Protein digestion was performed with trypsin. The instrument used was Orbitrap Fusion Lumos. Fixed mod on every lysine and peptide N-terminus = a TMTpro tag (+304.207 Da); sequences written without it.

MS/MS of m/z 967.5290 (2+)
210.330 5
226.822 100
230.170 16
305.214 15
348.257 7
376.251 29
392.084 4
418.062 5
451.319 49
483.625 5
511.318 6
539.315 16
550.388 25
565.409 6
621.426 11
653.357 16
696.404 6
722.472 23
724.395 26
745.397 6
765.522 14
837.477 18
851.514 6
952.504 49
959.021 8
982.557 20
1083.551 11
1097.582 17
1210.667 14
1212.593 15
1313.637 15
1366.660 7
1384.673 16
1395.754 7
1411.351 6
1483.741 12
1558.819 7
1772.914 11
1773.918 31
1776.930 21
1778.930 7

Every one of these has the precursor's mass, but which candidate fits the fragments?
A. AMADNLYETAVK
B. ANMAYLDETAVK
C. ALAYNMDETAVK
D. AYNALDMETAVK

AYNALDMETAVK, option D. Matched b and y ions per candidate: 12 for A, 12 for B, 14 for C and 21 for D.

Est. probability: 99%
Fragment assignments: 451.319 is y1+, 550.388 is y2+, 621.426 is y3+, 722.472 is y4+, 851.514 is y5+, 982.557 is y6+, 1097.582 is y7+, 1210.667 is y8+, 1395.754 is y10+, 1558.819 is y11+, 376.251 is b1+, 539.315 is b2+, 653.357 is b3+, 724.395 is b4+, 837.477 is b5+, 952.504 is b6+, 1083.551 is b7+, 1212.593 is b8+, 1313.637 is b9+, 1384.673 is b10+, 1483.741 is b11+, 1366.660 is b10-H2O+, 348.257 is a1+, 511.318 is a2+, 696.404 is a4+, 959.021 is p-NH3++, 305.214 is intact tag